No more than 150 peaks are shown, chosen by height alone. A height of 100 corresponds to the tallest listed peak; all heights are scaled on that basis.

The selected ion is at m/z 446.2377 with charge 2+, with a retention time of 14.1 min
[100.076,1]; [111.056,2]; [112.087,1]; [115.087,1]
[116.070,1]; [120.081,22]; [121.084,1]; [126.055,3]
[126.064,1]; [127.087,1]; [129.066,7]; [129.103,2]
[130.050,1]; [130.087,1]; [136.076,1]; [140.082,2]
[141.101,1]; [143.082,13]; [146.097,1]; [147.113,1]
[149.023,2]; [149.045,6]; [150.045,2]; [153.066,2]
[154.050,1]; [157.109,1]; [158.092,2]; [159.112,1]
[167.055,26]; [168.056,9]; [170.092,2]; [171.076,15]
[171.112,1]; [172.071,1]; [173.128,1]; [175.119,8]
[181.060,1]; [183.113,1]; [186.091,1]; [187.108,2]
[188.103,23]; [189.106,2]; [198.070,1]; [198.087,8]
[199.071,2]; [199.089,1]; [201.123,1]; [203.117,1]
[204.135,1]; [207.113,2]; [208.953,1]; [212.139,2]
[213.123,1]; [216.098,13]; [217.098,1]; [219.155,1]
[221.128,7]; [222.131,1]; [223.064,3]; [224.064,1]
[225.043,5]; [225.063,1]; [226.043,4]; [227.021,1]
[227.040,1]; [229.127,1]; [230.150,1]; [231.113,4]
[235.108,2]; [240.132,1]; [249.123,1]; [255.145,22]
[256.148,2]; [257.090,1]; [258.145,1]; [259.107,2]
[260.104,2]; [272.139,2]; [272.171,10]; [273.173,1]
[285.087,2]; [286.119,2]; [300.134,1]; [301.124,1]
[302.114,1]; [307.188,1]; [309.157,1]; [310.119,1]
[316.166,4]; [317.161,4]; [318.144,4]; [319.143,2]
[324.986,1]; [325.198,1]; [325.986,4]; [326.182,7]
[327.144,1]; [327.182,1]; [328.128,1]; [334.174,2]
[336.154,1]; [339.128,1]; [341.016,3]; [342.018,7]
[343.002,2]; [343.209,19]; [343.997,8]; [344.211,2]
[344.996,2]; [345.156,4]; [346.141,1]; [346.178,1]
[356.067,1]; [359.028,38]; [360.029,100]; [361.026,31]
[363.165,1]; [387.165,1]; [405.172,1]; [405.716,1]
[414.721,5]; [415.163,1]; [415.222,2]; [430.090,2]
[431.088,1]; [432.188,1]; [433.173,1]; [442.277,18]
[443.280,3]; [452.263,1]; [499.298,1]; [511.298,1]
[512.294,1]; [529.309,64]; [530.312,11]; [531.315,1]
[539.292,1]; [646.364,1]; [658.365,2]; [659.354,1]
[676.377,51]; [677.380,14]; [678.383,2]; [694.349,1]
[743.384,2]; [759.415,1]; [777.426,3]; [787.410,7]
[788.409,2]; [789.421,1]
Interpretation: NTFSVAPR
ID confidence: almost certain
Other possibilities: none found
Formula: C39H62N12O12
Matched intensity: 49%
Cleavages seen: 7 of 7
From protein: Glycosyl hydrolase, putative (AFUA_2G00680, Q4WIT8)
Residues: 76-83
Measured neutral mass: 890.461 Da
Peptide ends: one end was not made by the enzyme
Stretches of unproven order: none
Identified fragments: 112.087 = R-NH3 immonium; 120.081 = F immonium; 121.084 = F immonium isotope; 157.109 = y1-H2O; 158.092 = y1-NH3; 159.112 = internal-SV-CO; 171.112 = internal-VA; 175.119 = y1; 187.108 = internal-SV; 188.103 = a2; 189.106 = a2 isotope; 198.087 = b2-H2O; 199.071 = b2-NH3; 199.089 = b2-H2O isotope; 207.113 = internal-FS-CO; 216.098 = b2; 217.098 = internal-FS-H2O; 221.128 = internal-TF-CO; 222.131 = internal-TF-CO isotope; 231.113 = internal-TF-H2O; 235.108 = internal-FS; 240.132 = internal-SVA-H2O; 249.123 = internal-TF; 255.145 = y2-NH3; 256.148 = y2-NH3 isotope; 258.145 = internal-SVA; 272.171 = y2; 273.173 = y2 isotope; 316.166 = internal-FSV-H2O; 318.144 = internal-TFS-H2O; 325.198 = y3-H2O; 326.182 = y3-NH3; 334.174 = internal-FSV; 336.154 = internal-TFS; 343.209 = y3; 344.211 = y3 isotope; 345.156 = b3-H2O; 346.141 = b3-NH3; 363.165 = b3; 432.188 = b4-H2O; 433.173 = b4-NH3; 442.277 = y4; 443.280 = y4 isotope; 511.298 = y5-H2O; 529.309 = y5; 530.312 = y5 isotope; 531.315 = y5 2nd isotope; 658.365 = y6-H2O; 659.354 = y6-NH3; 676.377 = y6; 677.380 = y6 isotope; 678.383 = y6 2nd isotope; 759.415 = y7-H2O; 777.426 = y7

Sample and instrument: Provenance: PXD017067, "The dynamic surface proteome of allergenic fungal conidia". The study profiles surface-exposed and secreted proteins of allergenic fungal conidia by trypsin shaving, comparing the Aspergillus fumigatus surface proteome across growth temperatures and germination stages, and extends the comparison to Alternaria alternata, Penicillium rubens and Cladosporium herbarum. Digestion was done with trypsin. The mass spectrometer was Q Exactive.